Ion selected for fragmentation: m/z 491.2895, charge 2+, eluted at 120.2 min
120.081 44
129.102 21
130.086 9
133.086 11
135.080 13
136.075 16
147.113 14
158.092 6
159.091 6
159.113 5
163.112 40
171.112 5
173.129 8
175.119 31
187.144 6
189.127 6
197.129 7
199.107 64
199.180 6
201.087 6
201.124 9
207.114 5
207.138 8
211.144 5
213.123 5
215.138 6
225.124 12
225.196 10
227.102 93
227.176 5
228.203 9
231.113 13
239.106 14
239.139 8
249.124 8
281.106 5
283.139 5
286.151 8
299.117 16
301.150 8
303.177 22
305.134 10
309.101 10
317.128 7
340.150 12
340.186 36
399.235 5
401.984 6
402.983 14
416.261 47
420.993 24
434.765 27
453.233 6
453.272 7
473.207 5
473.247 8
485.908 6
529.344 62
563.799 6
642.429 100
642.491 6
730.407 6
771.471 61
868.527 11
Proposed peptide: (+42.01)-APELLLGAR (prob. 90%)
Mods: acetylation on the N-terminus | Cleavages seen: 7 of 8 | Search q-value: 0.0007 | Measured neutral mass: 980.564 Da | Residues the ladder does not order: G7-A8
Interpreted peaks:
y1+: 175.119
y3+: 303.177
y4+: 416.261
y5+: 529.344
y6+: 642.429
y7+: 771.471
y8+: 868.527
y8++: 434.765
b3+: 340.150
b4+: 453.233
y1-NH3+: 158.092
y3-NH3+: 286.151
y4-NH3+: 399.235
int PEL: 340.186
int PELL: 453.272

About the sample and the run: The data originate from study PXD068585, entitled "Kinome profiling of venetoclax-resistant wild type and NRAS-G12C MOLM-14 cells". Origin (species): Homo sapiens. Sample details: strain: MOLM-14; material: cells; genotype: NRAS G12C; extract: multiplexed kinase inhibitor bead enrichment. The peptides result from digestion with trypsin. Fragmentation was carried out by HCD, with Q Exactive HF as the instrument.